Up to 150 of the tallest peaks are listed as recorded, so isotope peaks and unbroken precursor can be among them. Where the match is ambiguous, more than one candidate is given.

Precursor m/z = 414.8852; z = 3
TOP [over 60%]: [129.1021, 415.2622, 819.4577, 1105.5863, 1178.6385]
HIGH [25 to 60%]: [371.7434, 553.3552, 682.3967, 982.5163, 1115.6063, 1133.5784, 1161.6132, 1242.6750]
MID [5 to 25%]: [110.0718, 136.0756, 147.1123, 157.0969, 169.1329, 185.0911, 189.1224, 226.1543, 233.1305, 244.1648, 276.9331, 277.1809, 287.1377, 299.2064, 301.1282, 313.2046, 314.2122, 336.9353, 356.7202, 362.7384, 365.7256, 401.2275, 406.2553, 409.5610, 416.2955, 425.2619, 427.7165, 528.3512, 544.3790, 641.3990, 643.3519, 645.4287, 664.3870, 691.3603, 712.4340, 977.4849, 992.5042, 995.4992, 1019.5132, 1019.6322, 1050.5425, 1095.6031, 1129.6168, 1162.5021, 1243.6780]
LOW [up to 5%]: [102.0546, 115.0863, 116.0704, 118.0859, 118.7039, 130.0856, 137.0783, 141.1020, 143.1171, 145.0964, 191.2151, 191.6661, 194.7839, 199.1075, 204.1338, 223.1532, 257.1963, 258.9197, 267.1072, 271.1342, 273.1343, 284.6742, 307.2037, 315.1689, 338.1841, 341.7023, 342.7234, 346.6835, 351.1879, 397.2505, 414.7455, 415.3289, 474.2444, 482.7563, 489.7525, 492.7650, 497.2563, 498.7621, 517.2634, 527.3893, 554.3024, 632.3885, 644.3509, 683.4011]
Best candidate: M(+15.99)LYHEHLRK (very high, 99%)
Modified residues: oxidation on M1; Monoisotopic mass: 1241.6339 Da; Precursor error: -0.1 ppm; Share of listed intensity explained: 28%; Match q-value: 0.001; Protein's organism: Homo sapiens; Order not shown by the fragments: H6-R8
Annotation:
- imm(E), 102.0546
- imm(H), 110.0718
- y1-H2O, 129.1021
- y1-NH3, 130.0856
- imm(Y), 136.0756
- imm(Y) M+1, 137.0783
- y1, 147.1123
- a2, 233.1305
- y4(2+), 277.1809
- y5(2+), 341.7023
- y6-H2O(2+), 401.2275
- y7-H2O(2+), 482.7563
- y4, 553.3552
- y5-H2O, 664.3870
- y5, 682.3967
- y5 M+1, 683.4011
- y6, 819.4577
- y7, 982.5163
- y8, 1095.6031

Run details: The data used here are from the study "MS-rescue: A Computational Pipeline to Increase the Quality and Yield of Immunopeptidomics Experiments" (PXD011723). The specimen is from Homo sapiens. Enzyme: none (no digestion step). Which instrument? Orbitrap Fusion Lumos.